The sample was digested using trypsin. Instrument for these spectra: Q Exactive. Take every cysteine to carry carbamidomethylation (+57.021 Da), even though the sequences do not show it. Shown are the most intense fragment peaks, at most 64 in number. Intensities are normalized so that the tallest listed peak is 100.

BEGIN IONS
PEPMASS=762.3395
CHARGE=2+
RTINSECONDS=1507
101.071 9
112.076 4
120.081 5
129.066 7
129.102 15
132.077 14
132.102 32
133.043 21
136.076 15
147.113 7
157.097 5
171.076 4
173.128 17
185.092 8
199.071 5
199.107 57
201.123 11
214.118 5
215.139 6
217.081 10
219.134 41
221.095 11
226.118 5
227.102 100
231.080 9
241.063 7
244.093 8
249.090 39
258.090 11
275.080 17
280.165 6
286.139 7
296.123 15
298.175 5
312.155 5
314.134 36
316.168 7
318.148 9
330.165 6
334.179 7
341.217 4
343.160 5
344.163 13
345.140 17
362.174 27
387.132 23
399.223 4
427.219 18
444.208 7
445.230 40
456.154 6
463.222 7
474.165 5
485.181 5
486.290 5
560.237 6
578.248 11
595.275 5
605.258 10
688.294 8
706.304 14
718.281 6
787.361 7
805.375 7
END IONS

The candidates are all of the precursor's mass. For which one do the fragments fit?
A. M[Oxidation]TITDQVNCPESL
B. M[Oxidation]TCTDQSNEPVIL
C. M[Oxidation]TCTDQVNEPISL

A fits best.

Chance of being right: 99%
Annotation: 132.102: y1; 219.134: y2; 445.230: y4; 605.258: y5; 249.090: b2; 362.174: b3; 463.222: b4; 578.248: b5; 706.304: b6; 805.375: b7; 201.123: y2-H2O; 330.165: y3-H2O; 427.219: y4-H2O; 185.092: b2-CH4SO; 231.080: b2-H2O; 298.175: b3-CH4SO; 344.163: b3-H2O; 399.223: b4-CH4SO; 560.237: b5-H2O; 688.294: b6-H2O; 787.361: b7-H2O; 221.095: a2; 334.179: a3; 296.123: int(PES-H2O); 314.134: int(PES); 343.160: int(DQV); 345.140: int(TDQ); 387.132: int(CPE); 444.208: int(TDQV); 474.165: int(CPES); 101.071: imm. Q; 133.043: imm. C(cam)